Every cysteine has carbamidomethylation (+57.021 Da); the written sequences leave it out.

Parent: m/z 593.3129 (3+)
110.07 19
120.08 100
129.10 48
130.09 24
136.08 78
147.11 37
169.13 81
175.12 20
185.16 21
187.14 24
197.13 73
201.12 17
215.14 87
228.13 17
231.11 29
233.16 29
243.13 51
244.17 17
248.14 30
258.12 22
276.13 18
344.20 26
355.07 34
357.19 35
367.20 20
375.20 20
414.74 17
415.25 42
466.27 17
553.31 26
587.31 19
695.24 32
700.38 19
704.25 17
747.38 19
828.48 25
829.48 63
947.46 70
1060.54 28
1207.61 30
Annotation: 110.07 = imm H, 120.08 = imm F, 129.10 = y1-H2O, 130.09 = y1-NH3, 136.08 = imm Y, 147.11 = y1, 169.13 = VP-CO internal, 187.14 = IT-CO internal, 197.13 = VP internal, 215.14 = IT internal, 248.14 = a2, 258.12 = b2-H2O, 276.13 = b2, 344.20 = FVP internal, 357.19 = b3-H2O, 367.20 = y3, 375.20 = b3, 466.27 = y4, 553.31 = b5-H2O, 587.31 = parent-H2O+++, 700.38 = b6-H2O, 947.46 = y8, 1060.54 = y9, 1207.61 = y10
Rank 1: QFVPVFITENHVGYK - 99%
PTMs: none; Mass error: -1.7 ppm; Intensity explained: 68%; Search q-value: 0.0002; Order not shown by the fragments: Q1-F2, P4-V5, T8-H11, G13-Y14

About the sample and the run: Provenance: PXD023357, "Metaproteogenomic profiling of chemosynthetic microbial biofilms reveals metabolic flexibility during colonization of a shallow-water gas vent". Metaproteogenomic study of filamentous chemosynthetic microbial biofilms at a shallow-water CO2/H2S gas vent, comparing a young biofilm (grown 4 days on glass slides) with an established filament community on rocks. One sample of each stage was analysed by label-free metaproteomics, with metagenomes used for protein identification. Conditions of this sample: organism: microbial mat metagenome (Epsilon- and Gammaproteobacteria); material: filamentous microbial biofilm; setting: shallow-water marine gas vent, about 3 m depth; extract: total protein, Laemmli buffer and urea, in-gel trypsin digest; method: label-free nanoLC-MS/MS, C18, Q Exactive HF, data-dependent acquisition. The proteins were cleaved with trypsin.